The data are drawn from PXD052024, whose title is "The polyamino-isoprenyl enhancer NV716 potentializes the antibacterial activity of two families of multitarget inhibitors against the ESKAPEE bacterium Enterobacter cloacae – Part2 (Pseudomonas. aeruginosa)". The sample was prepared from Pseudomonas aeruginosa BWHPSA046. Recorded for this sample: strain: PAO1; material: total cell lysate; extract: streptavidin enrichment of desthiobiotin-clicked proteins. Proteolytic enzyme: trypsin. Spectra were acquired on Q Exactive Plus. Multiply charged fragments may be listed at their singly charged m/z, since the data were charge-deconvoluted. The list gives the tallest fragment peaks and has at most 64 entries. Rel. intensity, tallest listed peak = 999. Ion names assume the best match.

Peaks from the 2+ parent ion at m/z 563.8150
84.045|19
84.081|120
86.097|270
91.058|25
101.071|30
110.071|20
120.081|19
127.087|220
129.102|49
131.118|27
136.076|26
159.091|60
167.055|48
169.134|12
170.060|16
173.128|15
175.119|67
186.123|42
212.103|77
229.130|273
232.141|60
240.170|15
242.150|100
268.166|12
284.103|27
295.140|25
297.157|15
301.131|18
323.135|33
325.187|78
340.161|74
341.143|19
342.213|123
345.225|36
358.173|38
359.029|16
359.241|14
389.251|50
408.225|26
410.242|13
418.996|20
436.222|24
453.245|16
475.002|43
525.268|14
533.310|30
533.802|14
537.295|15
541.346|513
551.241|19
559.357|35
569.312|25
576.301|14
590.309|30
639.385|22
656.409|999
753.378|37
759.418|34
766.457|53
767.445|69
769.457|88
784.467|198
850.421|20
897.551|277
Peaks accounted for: 175.119 y1, 232.141 y2, 345.225 y3, 541.346 y5, 769.457 y7, 358.173 b3, 340.161 b3-18, 341.143 b3-17, 453.245 b4-18, 342.213 internal GK(carb)L, 84.045 imm. E-18, 86.097 imm. L/I
Putative IDs: {"EGK(carb)LDPVIGR": "fair, 70%", "(carb)-EGKLDPVIGR": "speculative, 15%"}
Positional isomers that this scan does not fully resolve.
Precursor neutral mass: 1125.615 Da